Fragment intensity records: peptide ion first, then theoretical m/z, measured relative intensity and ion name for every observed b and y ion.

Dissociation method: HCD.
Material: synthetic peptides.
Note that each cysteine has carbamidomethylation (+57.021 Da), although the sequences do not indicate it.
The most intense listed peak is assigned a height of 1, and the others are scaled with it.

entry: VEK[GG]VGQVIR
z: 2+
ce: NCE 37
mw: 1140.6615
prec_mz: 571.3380
mz_array: [175.119, 229.118, 288.203, 387.271, 457.283, 471.256, 484.282, 515.330, 570.325, 572.352, 671.420, 913.558, 1042.600]
intensity_array: [0.180, 0.080, 0.080, 0.100, 0.040, 0.210, 0.050, 0.060, 0.020, 1.000, 0.840, 0.390, 0.110]
annotation: ["y1", "b2", "y2", "y3", "y7++", "b3", "b8++", "y4", "b4", "y5", "y6", "y7", "y8"]

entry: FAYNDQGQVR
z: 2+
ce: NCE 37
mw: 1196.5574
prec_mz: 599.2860
mz_array: [175.119, 219.113, 274.187, 294.167, 382.176, 402.246, 459.267, 587.326, 702.353, 816.396, 979.459, 1050.496]
intensity_array: [0.250, 0.340, 0.110, 0.010, 0.030, 0.020, 0.380, 1.000, 0.550, 0.520, 0.280, 0.100]
annotation: ["y1", "b2", "y2", "y5++", "b3", "y3", "y4", "y5", "y6", "y7", "y8", "y9"]

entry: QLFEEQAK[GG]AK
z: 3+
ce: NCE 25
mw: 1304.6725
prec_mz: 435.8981
mz_array: [147.113, 218.150, 230.648, 242.150, 266.166, 330.195, 389.218, 394.717, 459.238, 460.288, 518.261, 531.325, 532.772, 589.314, 647.304, 659.383, 775.362, 788.426, 846.399, 917.469]
intensity_array: [0.100, 0.340, 0.020, 0.120, 0.060, 0.050, 0.100, 0.020, 0.060, 0.660, 0.200, 1.000, 0.210, 0.030, 0.200, 0.200, 0.060, 0.150, 0.020, 0.060]
annotation: ["y1", "y2", "y3++", "b2", "y4++", "y5++", "b3", "y6++", "y7++", "y3", "b4", "y4", "y8++", "y9++", "b5", "y5", "b6", "y6", "b7", "y7"]

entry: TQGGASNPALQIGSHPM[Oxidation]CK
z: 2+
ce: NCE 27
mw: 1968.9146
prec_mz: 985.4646
mz_array: [230.114, 344.156, 415.194, 502.226, 551.232, 616.269, 677.834, 778.371, 813.890, 832.344, 842.401, 870.911, 897.442, 945.428, 1025.501, 1073.487, 1138.585, 1186.571, 1257.608, 1354.661, 1419.698, 1468.703]
intensity_array: [0.300, 0.090, 0.260, 0.120, 0.970, 0.450, 0.180, 0.110, 0.140, 0.890, 0.100, 0.420, 0.130, 0.500, 0.200, 0.350, 0.170, 0.250, 0.100, 1.000, 0.310, 0.220]
annotation: ["b2", "b4", "b5", "b6", "y4", "b7", "y12++", "y14++", "y15++", "y7", "y16++", "y17++", "b10", "y8", "b11", "y9", "b12", "y10", "y11", "y12", "b15", "y13"]